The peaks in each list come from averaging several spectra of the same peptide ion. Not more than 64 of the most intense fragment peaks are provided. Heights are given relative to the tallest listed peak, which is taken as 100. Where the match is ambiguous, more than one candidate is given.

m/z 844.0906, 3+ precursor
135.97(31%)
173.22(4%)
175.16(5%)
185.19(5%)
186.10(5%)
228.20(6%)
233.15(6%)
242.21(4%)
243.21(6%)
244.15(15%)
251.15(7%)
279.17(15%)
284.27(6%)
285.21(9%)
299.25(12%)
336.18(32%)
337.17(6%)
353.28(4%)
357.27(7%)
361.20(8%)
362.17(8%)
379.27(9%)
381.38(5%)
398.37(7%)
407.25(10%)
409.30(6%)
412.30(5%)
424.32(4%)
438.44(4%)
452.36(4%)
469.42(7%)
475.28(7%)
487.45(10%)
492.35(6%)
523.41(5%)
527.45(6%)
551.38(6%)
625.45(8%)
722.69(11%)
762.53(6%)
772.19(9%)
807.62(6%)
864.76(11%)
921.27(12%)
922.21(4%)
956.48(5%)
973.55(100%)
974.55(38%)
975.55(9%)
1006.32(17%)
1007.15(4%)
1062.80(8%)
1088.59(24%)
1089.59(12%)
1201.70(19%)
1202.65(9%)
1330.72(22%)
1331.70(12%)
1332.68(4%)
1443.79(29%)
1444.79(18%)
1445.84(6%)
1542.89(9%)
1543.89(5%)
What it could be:
1. YDGALGLLNAVLEIDPNHSEAYR (prob. 0.99)
Modifications: none
Calculated mass: 2529.2500 Da
Bond coverage: 17 of 22
Matched peaks: 135.97 immonium Y, 175.16 y1, 251.15 a2, 279.17 b2, 336.18 b3, 379.27 a4, 407.25 b4, 409.30 y3, 487.45 y8^2, 492.35 a5, 625.45 y5, 722.69 y12^2, 762.53 y6, 772.19 y13^2, 807.62 y14^2, 864.76 y15^2, 921.27 y16^2, 956.48 y8-NH3, 973.55 y8, 974.55 y8 iso1, 1006.32 y18^2, 1062.80 y19^2, 1088.59 y9, 1089.59 y9 iso1, 1201.70 y10, 1202.65 y10 iso1, 1330.72 y11, 1331.70 y11 iso1, 1443.79 y12, 1444.79 y12 iso1, 1542.89 y13, 1543.89 y13 iso1

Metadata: The origin of the sample is Zea mays. The technique used to fragment the peptides was HCD. MS2 resolution: low (0.5 m/z tolerance).